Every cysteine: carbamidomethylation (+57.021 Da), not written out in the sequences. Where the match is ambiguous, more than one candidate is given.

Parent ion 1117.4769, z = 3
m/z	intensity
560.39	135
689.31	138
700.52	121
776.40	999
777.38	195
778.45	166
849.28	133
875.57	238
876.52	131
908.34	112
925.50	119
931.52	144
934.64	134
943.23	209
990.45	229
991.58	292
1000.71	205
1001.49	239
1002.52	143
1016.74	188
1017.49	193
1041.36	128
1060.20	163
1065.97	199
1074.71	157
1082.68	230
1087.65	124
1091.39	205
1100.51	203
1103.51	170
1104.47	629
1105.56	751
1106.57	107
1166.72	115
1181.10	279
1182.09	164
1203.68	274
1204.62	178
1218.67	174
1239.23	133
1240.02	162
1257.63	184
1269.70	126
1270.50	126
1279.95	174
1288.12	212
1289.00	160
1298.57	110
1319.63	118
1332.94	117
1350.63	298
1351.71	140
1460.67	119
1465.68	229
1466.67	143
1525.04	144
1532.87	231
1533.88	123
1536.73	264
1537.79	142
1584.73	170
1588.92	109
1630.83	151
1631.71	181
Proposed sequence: TGKPPVNDDDDDWETEADFVNDVSEQEQR, 99%
PTMs: none | Precursor error: -1.3 ppm | Cleavages seen: 13 of 28 | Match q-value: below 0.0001
Explained peaks:
- y(4), 560.39
- y(5), 689.31
- y(6), 776.40
- y(6) 13C, 777.38
- y(7) or y(15)-NH3 2+, 875.57
- y(8), 990.45
- b(19) 2+, 1074.71
- y(9), 1104.47
- b(21) 2+, 1181.10
- y(10), 1203.68
- y(10) 13C, 1204.62
- b(12), 1269.70
- b(12) 13C, 1270.50
- b(23) 2+, 1288.12
- y(11), 1350.63
- y(11) 13C, 1351.71
- y(12), 1465.68
- y(12) 13C, 1466.67
- y(26) 2+, 1532.87
- y(13), 1536.73
- y(13) 13C, 1537.79
- b(14), 1584.73
- b(28) 2+, 1588.92

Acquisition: The origin of the sample is Magallana gigas. Experimental condition: material: gill mitochondria; extract: phosphoprotein-enriched mitochondrial proteins. Protease for the digest: trypsin. Fragment tolerance: 0.5 m/z.